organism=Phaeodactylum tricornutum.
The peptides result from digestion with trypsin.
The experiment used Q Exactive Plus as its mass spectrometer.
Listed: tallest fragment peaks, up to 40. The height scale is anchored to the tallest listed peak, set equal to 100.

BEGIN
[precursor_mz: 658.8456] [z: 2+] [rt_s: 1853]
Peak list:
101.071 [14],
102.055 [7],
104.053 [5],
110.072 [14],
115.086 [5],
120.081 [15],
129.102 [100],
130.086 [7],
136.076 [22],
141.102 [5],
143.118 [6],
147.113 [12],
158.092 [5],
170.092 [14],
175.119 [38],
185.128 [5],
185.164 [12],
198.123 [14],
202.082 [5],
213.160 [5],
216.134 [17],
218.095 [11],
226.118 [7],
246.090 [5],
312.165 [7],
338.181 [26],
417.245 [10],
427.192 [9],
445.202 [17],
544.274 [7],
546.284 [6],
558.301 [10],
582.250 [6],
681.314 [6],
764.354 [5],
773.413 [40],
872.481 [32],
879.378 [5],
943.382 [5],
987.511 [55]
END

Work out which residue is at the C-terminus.
R = arginine.

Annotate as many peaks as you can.
102.055 (E immonium), 158.092 (y1-17), 175.119 (y1), 185.164 (int. VL-28), 198.123 (int. SK-18), 202.082 (b3), 213.160 (int. VL), 216.134 (int. SK), 312.165 (b4-18), 417.245 (y3), 427.192 (b5-18), 445.202 (b5), 544.274 (b6), 546.284 (y4), 558.301 (y9(2+)), 773.413 (y6), 872.481 (y7), 987.511 (y8)

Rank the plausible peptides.
GGSKDVLNELER, 0.99

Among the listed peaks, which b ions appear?
b3, b5 and b6.